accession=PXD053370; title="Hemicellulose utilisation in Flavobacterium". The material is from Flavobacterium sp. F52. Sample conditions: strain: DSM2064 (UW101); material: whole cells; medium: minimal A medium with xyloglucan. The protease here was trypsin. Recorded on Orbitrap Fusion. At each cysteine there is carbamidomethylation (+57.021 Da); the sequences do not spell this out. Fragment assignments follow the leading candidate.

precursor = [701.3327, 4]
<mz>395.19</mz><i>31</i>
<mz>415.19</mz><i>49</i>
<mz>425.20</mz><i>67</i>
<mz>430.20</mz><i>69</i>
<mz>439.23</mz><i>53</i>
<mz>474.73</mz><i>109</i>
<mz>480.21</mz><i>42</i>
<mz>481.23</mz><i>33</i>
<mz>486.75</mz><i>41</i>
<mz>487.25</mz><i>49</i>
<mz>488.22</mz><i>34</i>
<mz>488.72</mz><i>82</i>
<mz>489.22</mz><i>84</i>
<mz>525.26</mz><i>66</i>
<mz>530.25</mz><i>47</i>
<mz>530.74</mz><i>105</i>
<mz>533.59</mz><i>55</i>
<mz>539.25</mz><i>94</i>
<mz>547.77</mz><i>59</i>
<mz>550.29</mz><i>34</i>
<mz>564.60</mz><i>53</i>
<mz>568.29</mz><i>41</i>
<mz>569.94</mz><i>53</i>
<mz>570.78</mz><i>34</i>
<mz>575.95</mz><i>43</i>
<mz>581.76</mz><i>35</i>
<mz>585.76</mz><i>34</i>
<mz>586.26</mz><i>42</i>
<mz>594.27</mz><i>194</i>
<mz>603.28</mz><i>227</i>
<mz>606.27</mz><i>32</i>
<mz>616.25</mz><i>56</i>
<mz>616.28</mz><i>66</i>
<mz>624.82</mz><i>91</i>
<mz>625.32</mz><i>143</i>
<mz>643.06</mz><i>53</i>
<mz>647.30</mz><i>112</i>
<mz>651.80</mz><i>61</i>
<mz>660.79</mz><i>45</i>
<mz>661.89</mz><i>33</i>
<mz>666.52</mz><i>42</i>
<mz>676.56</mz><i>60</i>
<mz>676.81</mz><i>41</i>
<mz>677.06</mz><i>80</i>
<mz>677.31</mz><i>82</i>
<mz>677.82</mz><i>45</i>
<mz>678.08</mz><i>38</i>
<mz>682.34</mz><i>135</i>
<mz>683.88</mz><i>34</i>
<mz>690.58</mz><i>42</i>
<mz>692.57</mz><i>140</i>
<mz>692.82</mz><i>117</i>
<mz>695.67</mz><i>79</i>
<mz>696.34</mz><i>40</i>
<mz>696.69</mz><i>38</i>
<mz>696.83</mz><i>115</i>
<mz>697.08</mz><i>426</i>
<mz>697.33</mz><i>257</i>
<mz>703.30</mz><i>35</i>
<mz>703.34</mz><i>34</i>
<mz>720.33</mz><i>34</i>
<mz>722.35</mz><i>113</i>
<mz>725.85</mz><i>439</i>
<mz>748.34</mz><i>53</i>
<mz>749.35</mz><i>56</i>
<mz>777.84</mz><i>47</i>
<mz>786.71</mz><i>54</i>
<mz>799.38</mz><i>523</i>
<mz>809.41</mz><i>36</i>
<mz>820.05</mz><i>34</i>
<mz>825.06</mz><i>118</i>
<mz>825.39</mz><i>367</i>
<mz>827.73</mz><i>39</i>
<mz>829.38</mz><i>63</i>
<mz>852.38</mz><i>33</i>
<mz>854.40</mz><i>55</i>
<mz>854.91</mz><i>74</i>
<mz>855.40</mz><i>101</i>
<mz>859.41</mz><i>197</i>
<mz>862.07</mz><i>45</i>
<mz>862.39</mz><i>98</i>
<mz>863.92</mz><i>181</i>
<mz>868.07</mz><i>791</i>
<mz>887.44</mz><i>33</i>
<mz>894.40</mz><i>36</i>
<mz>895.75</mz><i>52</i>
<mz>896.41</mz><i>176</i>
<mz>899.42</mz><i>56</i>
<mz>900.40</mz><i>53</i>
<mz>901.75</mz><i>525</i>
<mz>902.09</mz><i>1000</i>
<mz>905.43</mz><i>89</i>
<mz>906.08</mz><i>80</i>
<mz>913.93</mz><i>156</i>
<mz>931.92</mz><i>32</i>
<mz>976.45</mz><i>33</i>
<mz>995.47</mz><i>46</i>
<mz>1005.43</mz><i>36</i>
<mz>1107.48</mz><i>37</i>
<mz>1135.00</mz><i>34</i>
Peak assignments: 550.29 [y4]; 722.35 [y6 +N[Deamidated]G]; 859.41 [y7 +H]; 430.20 [y7++]; 486.75 [y8++ +I]; 568.29 [y9++ +Y]; 624.82 [y10++ +L]; 682.34 [y11++ +D]; 725.85 [y12++ +S]; 799.38 [y13++ +F]; 575.95 [y14+++ +Q]; 913.93 [y15++ +T]; 786.71 [y19+++]; 825.06 [y20+++ +D]; 868.07 [y21+++ +E]; 901.75 [y22+++ +T]; 676.56 [y22++++]; 829.38 [b7]; 415.19 [b7++]; 976.45 [b8 +F]; 488.72 [b8++]; 539.25 [b9++ +T]; 603.28 [b10++ +Q]; 676.81 [b11++ +F]; 720.33 [b12++ +S]; 777.84 [b13++ +D]; 854.40 [y14-H2O++]; 854.91 [y14-NH3++]; 905.43 [y15-NH3++]; 697.33 [b6-H2O]; 480.21 [b8-NH3++]; 530.25 [b9-H2O++]; 530.74 [b9-NH3++]; 594.27 [b10-H2O++]; 825.39 [b14-H2O++]; 696.83 [precursor-H2O++++]; 697.08 [precursor-NH3++++]; 487.25 [y8++ isotope]; 489.22 [b8++ isotope]; 855.40 [y14-NH3++ isotope]; 902.09 [y22+++ isotope]
Peptide: VTEDNRNFTQFSDLYIHN[Deamidated]GDFLR (prob. 0.95)
Modified residues: deamidation on N18 | Chemical formula: C124H180N34O41 | Mass error: -1.0 ppm | Explained intensity: 67% | Precursor neutral mass: 2801.302 Da | Residues whose order the peaks leave open: N5-N7, N18-G19, D20-R23